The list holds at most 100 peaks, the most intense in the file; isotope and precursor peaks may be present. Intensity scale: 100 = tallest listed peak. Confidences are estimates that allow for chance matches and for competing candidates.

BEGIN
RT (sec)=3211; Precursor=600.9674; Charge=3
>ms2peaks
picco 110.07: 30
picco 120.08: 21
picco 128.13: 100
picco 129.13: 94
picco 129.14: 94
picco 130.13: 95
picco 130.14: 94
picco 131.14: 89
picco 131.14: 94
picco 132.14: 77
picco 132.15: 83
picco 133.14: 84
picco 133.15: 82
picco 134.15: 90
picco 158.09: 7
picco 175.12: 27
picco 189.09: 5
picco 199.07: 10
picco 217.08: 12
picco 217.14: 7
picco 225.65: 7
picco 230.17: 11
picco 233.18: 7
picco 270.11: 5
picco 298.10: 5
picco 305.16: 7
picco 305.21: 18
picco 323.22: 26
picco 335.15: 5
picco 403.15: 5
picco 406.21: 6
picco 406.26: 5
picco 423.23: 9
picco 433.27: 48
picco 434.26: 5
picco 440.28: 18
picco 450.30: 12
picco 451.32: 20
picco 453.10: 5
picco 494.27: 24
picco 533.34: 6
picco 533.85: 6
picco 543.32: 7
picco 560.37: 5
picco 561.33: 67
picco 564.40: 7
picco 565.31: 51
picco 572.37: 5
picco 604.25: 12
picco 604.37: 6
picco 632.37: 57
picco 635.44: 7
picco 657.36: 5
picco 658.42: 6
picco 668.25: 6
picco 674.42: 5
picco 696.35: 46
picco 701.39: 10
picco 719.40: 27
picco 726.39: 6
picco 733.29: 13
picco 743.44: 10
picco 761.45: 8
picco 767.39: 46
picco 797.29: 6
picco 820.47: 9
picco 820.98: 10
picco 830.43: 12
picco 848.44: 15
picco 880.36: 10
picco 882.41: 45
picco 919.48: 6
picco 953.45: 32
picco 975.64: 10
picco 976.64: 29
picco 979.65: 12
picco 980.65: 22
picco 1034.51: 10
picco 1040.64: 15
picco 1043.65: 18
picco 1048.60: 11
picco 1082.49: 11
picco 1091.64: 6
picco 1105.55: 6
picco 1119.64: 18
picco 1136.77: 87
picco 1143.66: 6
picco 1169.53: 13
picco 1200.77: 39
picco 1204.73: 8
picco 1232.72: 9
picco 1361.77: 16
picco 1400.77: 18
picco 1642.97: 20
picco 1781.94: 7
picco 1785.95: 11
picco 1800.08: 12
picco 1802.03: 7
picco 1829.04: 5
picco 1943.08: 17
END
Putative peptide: [+304.2071]-QQASEADAMAATFR, 99%
Formula: C69[13C]7H122N20[15N]2O26S
Calculated mass: 1799.8797 Da
Explained intensity: 71%
Backbone bonds with an ion: 12 of 13
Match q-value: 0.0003
From protein: Galactose-1-phosphate uridylyltransferase (Galt, P43424)
Position in protein: 12-25
Species: Rattus norvegicus
Residues whose order the peaks leave open: T12-F13
Annotation: 120.08 [Imm-F] | 128.13 [tag reporter] | 129.13 [tag reporter] | 129.14 [tag reporter] | 130.13 [tag reporter] | 130.14 [tag reporter] | 131.14 [tag reporter] | 131.14 [tag reporter] | 132.14 [tag reporter] | 132.15 [tag reporter] | 133.14 [tag reporter] | 133.15 [tag reporter] | 134.15 [tag reporter] | 158.09 [y1-17] | 175.12 [y1] | 189.09 [SE-28 internal] | 199.07 [SE-18 internal] | 217.08 [SE internal] | 305.16 [y2-17] | 305.21 [intact tag] | 403.15 [SEAD internal] | 406.21 [y3-17] | 423.23 [y3] | 433.27 [b1] | 494.27 [y4] | 533.34 [a2] | 543.32 [b2-18] | 561.33 [b2] | 565.31 [y5] | 604.37 [a3] | 632.37 [b3] | 696.35 [y6] | 701.39 [b4-18] | 719.40 [b4] | 767.39 [y7] | 830.43 [b5-18] | 848.44 [b5] | 882.41 [y8] | 919.48 [b6] | 953.45 [y9] | 1034.51 [b7] | 1082.49 [y10] | 1105.55 [b8] | 1169.53 [y11]

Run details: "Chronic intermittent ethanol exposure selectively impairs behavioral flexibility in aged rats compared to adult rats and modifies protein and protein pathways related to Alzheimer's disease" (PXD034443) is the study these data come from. The sample derives from Rattus norvegicus. Sample details: material: hippocampus; time: aged (70 weeks old at start); tmt mix: ethanol gavage and water gavage rats; fraction: 15. Peptides were generated by digestion with trypsin. MS used: Q Exactive HF.